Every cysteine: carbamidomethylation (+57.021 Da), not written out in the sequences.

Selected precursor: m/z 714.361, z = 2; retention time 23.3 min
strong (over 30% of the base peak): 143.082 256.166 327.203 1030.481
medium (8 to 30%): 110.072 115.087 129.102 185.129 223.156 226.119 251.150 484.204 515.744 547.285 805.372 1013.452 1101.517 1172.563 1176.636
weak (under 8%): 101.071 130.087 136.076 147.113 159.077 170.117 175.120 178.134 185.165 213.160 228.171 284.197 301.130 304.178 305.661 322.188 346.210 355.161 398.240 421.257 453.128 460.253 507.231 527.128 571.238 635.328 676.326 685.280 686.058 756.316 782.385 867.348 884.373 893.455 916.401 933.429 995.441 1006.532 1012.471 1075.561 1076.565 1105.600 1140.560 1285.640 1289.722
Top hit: (carb)-VLAAPQEESNAQK
Posterior probability: 0.90
PTMs: carbamylation on the N-terminus; Intensity explained: 74%; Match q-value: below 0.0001; Organism: Mus musculus; Precursor neutral mass: 1426.707 Da; Stretches of unproven order: A11-Q12
Marked peaks: b2 at 256.166, y9 at 1030.481, b3 at 327.203, b1 at 143.082, y9++ at 515.744, y10 at 1101.517, a1 at 115.087, y7 at 805.372, int PQ at 226.119, int LA at 185.129, y5 at 547.285, int PQEE at 484.204, y11 at 1172.563, y9-NH3 at 1013.452, y1-H2O at 129.102, imm. Q at 101.071, y1 at 147.113, y6 at 676.326, int PQE at 355.161, y8 at 933.429, b4 at 398.240, a2 at 228.171, int PQEESN at 685.280, y9-H2O at 1012.471, y8-NH3 at 916.401, y9-NH3++ at 507.231, y3 at 346.210, int PQEES at 571.238, y1-NH3 at 130.087, y12 at 1285.640, y4 at 460.253

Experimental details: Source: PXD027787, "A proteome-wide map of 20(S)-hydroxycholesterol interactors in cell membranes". The sample was prepared from Mus musculus. Conditions of this sample: strain: NIH3T3; material: cell lysate; extract: biotinylated 20(S)-hydroxycholesterol probe pulldown. Protease: trypsin. These are HCD spectra.